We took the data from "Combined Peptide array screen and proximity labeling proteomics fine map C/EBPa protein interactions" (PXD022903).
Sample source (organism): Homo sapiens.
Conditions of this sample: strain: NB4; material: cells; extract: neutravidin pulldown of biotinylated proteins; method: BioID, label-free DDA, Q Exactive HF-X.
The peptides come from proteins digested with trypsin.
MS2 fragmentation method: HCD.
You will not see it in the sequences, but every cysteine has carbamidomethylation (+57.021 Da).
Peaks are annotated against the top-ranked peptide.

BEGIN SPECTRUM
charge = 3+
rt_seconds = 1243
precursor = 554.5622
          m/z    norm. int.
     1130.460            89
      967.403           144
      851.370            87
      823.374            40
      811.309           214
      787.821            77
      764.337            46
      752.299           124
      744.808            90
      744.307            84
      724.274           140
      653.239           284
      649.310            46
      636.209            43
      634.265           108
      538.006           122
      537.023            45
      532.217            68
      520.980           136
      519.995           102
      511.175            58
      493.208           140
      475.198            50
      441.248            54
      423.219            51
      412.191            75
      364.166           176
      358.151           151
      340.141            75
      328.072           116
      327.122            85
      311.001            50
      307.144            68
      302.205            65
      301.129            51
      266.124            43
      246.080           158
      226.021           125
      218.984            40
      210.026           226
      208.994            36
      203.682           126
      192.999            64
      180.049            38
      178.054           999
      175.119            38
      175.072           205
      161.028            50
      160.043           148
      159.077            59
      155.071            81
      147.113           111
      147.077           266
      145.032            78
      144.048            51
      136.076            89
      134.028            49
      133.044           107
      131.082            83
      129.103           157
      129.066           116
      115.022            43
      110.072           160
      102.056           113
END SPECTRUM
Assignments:
y(1) +K 147.113
y(2) +C 307.144
y(3) +G 364.166
y(4) +E 493.208
y(5) +C 653.239
y(5)²⁺ 327.122
y(6) +A 724.274
y(7) +S 811.309
y(9) +GV 967.403
y(10) +Y 1130.460
y(11)²⁺ +H 634.265
y(13)²⁺ +GY 744.307
y(14)²⁺ +S 787.821
b(2) +SS 175.072
b(5) +GYH 532.217
b(7) +YG 752.299
b(8) +V 851.370
y(1)-H2O 129.103
y(4)-H2O 475.198
y(5)-NH3 636.209
a(2) 147.077
a(8) 823.374
GYH internal 358.151
immonium E 102.056
immonium H 110.072
immonium C(cam) 133.044
immonium Y 136.076
y(13)²⁺ M+1 744.808
Shortlist:
#1 SSGYHYGVSACEGCK: confident, 99%
Modifications: only the fixed ones
Error: +2.3 ppm
Bonds covered: 13 of 14
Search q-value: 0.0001
Measured neutral mass: 1660.665 Da
Order taken from the database: G3-Y4